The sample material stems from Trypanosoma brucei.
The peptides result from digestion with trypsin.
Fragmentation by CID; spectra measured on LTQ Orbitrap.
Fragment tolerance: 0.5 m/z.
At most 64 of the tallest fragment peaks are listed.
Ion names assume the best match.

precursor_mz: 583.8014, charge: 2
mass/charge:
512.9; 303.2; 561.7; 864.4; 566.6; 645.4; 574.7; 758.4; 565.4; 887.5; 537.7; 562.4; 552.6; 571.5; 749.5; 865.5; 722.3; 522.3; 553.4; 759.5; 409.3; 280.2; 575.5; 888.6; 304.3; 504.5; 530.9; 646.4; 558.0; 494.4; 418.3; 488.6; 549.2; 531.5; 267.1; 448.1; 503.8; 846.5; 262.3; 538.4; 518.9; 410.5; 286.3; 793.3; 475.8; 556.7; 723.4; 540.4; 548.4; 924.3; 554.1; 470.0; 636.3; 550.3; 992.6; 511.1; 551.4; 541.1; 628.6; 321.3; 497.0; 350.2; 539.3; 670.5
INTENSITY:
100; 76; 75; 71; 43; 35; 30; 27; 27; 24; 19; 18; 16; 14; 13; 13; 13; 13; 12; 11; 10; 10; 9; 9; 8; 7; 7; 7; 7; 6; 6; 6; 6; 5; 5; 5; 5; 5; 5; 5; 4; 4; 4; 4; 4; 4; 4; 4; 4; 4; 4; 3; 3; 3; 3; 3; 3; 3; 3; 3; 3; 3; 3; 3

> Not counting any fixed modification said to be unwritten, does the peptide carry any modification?
No modifications to list.

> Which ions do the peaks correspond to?
280.2 b3, 303.2 y2, 409.3 b4, 418.3 y3, 512.9 y8^2, 522.3 b5, 548.4 y9^2, 574.7 precursor-H2O^2, 636.3 b6, 645.4 y5, 646.4 y5 M+1, 749.5 b7, 758.4 y6, 759.5 y6 M+1, 846.5 b8-H2O, 864.4 b8, 865.5 b8 M+1, 887.5 y7, 888.6 y7 M+1, 992.6 b9

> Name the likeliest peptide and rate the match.
AAHELNIDQR - firm, 99%

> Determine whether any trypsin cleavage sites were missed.
The peptide contains none.

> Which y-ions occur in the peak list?
y2, y3, y5, y6, y7, y8 and y9.

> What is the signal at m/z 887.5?
You are looking at y7 at m/z 887.5, which corresponds to the last 7 residues (ELNIDQR), charge 1+.